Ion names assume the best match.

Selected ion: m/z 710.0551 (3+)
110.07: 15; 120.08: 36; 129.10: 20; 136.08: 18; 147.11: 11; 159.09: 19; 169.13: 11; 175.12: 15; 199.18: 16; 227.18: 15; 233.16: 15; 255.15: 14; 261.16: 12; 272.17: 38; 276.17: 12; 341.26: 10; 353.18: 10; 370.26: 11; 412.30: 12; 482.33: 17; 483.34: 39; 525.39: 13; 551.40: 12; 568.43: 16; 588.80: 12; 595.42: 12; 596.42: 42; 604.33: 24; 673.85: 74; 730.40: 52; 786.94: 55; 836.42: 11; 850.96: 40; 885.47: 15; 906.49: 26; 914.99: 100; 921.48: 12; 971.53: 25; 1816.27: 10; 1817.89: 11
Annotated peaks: 175.12 is y1 +R; 588.80 is y10++; 673.85 is y12++ +GL; 730.40 is y13++ +L; 786.94 is y14++ +L; 850.96 is y15++ +Q; 914.99 is y16++ +Q; 971.53 is y17++ +I; 906.49 is y16-NH3++; 272.17 is a2; 199.18 is internal-LL-CO; 227.18 is internal-LL; 159.09 is Imm-W
Ranking:
1. WIQQLLGLSSMSIRWPGR, 90%
Formula: C97H154N28O24S; Calculated monoisotopic mass: 2127.1411 Da; Share of listed intensity explained: 52%; Residues whose order the peaks leave open: G7-L8, S9-G17

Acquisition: The spectra were recorded with HCD fragmentation. These are synthetic peptides, not a digest.